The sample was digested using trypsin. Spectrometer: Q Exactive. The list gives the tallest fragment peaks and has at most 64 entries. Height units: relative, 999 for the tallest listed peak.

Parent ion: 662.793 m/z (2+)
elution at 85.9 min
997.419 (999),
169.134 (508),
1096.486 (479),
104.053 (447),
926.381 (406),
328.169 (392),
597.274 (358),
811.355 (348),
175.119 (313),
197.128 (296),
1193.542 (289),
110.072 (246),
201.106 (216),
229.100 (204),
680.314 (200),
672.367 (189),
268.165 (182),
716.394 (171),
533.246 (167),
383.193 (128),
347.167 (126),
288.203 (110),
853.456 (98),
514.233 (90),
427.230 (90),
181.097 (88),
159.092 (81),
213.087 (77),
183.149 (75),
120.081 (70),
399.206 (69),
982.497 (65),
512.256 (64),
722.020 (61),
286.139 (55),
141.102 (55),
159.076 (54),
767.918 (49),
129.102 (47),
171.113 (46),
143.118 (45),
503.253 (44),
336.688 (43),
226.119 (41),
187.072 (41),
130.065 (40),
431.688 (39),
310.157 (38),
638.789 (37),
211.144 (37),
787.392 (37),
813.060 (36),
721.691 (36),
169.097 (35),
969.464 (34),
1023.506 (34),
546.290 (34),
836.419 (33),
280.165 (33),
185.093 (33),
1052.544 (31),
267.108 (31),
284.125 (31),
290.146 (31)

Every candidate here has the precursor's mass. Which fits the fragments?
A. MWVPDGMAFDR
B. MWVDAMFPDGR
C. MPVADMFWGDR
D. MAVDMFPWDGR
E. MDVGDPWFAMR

Option C, MPVADMFWGDR.

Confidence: very strong
Labelled peaks: y8 = 997.419; int. PV-CO = 169.134; y9 = 1096.486; immonium M = 104.053; y7 = 926.381; b3 = 328.169; y10²⁺ = 597.274; y6 = 811.355; y1 = 175.119; int. PV = 197.128; y10 = 1193.542; a2 = 201.106; b2 = 229.100; y5 = 680.314; int. PVA = 268.165; y4 = 533.246; int. PVAD = 383.193; y3 = 347.167; b5 = 514.233; immonium W = 159.092; immonium F = 120.081; b4 = 399.206; int. VAD = 286.139; int. AD-CO = 159.076; int. VA = 171.113; int. VA-CO = 143.118; int. AD = 187.072; b3-H2O = 310.157; y2 = 290.146